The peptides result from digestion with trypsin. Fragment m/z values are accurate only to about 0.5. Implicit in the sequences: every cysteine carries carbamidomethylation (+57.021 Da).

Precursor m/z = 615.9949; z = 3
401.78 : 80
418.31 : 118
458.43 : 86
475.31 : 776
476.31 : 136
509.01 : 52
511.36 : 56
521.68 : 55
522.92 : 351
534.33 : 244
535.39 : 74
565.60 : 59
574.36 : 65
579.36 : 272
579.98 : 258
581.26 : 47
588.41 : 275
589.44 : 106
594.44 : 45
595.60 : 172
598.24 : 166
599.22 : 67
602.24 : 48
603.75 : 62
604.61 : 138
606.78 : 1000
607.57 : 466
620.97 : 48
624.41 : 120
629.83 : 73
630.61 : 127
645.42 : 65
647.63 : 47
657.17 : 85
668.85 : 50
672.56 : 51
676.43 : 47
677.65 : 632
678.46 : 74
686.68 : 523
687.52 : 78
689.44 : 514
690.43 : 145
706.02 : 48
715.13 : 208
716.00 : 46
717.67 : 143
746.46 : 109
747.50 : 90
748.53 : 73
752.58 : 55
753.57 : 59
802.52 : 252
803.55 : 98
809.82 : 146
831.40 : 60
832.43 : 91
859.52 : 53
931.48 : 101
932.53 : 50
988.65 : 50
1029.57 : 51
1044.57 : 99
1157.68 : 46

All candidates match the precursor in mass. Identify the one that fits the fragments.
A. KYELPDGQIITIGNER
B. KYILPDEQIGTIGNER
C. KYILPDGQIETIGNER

The answer is KYELPDGQIITIGNER, option A. Matches (b and y ions) = 19 for A, 11 for B and 12 for C.

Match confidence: 0.99
Annotation: 418.31 is y3, 475.31 is y4, 588.41 is y5, 689.44 is y6, 802.52 is y7, 401.78 is y7(2+), 458.43 is y8(2+), 657.17 is y12(2+), 859.52 is y15(2+), 534.33 is b4, 746.46 is b6, 931.48 is b8, 1044.57 is b9, 1157.68 is b10, 579.36 is b10(2+), 629.83 is b11(2+), 686.68 is b12(2+), 715.13 is b13(2+), 677.65 is b12-H2O(2+), 476.31 is y4 13C, 535.39 is b4 13C, 589.44 is y5 13C, 690.43 is y6 13C, 932.53 is b8 13C